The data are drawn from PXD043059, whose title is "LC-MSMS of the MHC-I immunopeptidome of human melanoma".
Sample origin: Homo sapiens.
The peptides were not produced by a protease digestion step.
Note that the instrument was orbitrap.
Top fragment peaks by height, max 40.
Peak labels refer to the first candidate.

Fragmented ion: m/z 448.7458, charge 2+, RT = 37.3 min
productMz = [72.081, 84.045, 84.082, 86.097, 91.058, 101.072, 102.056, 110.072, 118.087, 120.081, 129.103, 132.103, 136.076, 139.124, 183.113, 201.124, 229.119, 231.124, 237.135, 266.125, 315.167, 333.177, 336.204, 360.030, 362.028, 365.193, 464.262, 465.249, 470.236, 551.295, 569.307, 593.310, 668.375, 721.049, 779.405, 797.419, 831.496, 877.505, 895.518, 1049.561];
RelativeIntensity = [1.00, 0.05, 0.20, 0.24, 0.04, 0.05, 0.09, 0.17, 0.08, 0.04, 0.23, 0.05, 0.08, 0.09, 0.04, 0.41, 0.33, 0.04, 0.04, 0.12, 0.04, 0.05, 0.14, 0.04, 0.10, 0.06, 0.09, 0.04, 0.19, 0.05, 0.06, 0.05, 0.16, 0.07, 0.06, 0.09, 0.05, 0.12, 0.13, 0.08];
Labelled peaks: 72.08 [immonium V]; 84.05 [immonium E-18]; 101.07 [immonium Q]; 102.06 [immonium E]; 110.07 [immonium H]; 118.09 [y1]; 201.12 [a2]; 229.12 [b2]; 237.14 [internal-VH]; 266.13 [internal-HQ]; 315.17 [y3-18]; 333.18 [y3]; 336.20 [internal-VVH]; 365.19 [internal-VHQ]; 464.26 [internal-VVHQ]; 465.25 [internal-EVVH]; 470.24 [y4]; 551.30 [y5-18]; 569.31 [y5]; 668.38 [y6]; 779.41 [b7]; 797.42 [y7]
Candidate: VEVVHQSV - 0.99
PTMs: none
Monoisotopic mass: 895.4763 Da
Error: +0.8 ppm
Explained intensity: 66%
Cleavages seen: 6 of 7
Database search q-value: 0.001
Source protein: Protein patched homolog 1 (PTCH1, Q13635)
Measured neutral mass: 895.477 Da
Order taken from the database: Q6-S7